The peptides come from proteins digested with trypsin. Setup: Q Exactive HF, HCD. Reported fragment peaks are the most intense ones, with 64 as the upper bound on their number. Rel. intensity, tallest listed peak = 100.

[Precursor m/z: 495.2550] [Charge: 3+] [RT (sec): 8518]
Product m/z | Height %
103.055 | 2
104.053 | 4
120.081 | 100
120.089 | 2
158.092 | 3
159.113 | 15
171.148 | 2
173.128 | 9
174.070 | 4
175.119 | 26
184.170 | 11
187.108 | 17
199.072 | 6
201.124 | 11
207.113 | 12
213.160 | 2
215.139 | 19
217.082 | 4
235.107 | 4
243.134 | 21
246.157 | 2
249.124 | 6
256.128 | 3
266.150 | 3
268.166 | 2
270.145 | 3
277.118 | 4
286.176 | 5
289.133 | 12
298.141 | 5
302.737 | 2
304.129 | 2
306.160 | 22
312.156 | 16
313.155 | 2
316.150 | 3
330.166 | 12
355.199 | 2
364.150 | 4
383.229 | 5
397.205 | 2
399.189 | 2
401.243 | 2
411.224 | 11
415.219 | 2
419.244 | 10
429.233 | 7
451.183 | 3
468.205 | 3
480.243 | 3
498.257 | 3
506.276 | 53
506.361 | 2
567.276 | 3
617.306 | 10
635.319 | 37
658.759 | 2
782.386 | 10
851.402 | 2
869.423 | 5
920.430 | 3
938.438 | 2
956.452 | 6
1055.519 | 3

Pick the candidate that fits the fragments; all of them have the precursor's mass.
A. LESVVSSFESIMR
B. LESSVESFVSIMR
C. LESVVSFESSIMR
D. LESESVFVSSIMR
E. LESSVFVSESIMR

A
Matching b and y ions: 12 for A, 6 for B, 10 for C, 6 for D and 7 for E.

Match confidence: very high
Explained peaks:
104.053: M immonium
120.081: F immonium
158.092: y1-NH3
159.113: internal SV-CO
173.128: internal SI-CO
175.119: y1
187.108: internal SV
199.072: internal ES-H2O
201.124: internal SI
207.113: internal SF-CO
215.139: a2
217.082: internal ES
235.107: internal SF
243.134: b2
249.124: internal FE-CO
268.166: internal SVV-H2O
277.118: internal FE
286.176: internal SVV
289.133: y2-NH3
298.141: internal ESV-H2O
306.160: y2
312.156: b3-H2O
316.150: internal ESV
330.166: b3
364.150: internal SFE
401.243: a4
411.224: b4-H2O
415.219: internal ESVV
419.244: y3
429.233: b4
451.183: internal SSFE
506.276: y4
617.306: y5-H2O
635.319: y5
782.386: y6
851.402: y7-H2O
869.423: y7
938.438: y8-H2O
956.452: y8
1055.519: y9